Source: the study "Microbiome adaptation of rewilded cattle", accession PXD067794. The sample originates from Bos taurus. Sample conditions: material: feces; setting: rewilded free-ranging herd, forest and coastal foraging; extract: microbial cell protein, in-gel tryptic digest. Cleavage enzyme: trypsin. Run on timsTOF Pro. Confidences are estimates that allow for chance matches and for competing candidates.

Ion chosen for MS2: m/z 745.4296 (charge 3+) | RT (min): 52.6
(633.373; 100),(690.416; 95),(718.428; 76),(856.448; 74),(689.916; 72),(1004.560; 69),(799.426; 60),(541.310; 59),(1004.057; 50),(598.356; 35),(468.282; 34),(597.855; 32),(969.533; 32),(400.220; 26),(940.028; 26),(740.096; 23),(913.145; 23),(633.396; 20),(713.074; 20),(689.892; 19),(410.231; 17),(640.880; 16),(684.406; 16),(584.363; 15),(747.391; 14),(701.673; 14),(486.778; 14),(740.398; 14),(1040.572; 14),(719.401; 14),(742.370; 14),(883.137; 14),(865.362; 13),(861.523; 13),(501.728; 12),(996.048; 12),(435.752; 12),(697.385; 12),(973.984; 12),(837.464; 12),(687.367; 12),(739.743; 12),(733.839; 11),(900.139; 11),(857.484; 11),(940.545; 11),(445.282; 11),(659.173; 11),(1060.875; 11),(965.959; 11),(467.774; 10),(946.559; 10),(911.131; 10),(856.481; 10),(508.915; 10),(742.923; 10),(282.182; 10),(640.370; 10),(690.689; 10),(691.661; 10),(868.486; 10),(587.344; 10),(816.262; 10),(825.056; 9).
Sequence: VKQSGAIIHFIALGPDAAQAVK
Confidence in the match: very strong, 99%
Modifications: none
Chemical formula: C102H168N28O28
Calculated monoisotopic mass: 2233.2583 Da
Explained intensity: 61%
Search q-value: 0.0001
Protein: Calcium-activated chloride channel regulator 1 (CLCA4, Q3SYU0)
Position in protein: 427-448
Annotation:
(633.373; 100) b12²⁺,(690.416; 95) b13²⁺ M+1,(718.428; 76) b14²⁺,(856.448; 74) y9,(689.916; 72) b13²⁺,(1004.560; 69) y20²⁺ M+1,(799.426; 60) y8,(541.310; 59) b10²⁺,(1004.057; 50) y20²⁺,(598.356; 35) b11²⁺ M+1,(468.282; 34) none,(597.855; 32) b11²⁺,(969.533; 32) y10,(400.220; 26) y8²⁺,(940.028; 26) y19²⁺,(740.096; 23) none,(913.145; 23) none,(633.396; 20) none,(713.074; 20) none,(689.892; 19) none,(410.231; 17) none,(640.880; 16) none,(684.406; 16) b7,(584.363; 15) none,(747.391; 14) none,(701.673; 14) none,(486.778; 14) none,(740.398; 14) none,(1040.572; 14) y11,(719.401; 14) y14²⁺,(742.370; 14) none,(883.137; 14) none,(865.362; 13) none,(861.523; 13) none,(501.728; 12) none,(996.048; 12) none,(435.752; 12) none,(697.385; 12) none,(973.984; 12) none,(837.464; 12) none,(687.367; 12) none,(739.743; 12) precursor-NH3³⁺,(733.839; 11) none,(900.139; 11) none,(857.484; 11) none,(940.545; 11) none,(445.282; 11) y4,(659.173; 11) none,(1060.875; 11) none,(965.959; 11) none,(467.774; 10) b9²⁺,(946.559; 10) none,(911.131; 10) none,(856.481; 10) none,(508.915; 10) none,(742.923; 10) none,(282.182; 10) none,(640.370; 10) none,(690.689; 10) none,(691.661; 10) none,(868.486; 10) none,(587.344; 10) y6,(816.262; 10) none,(825.056; 9) none.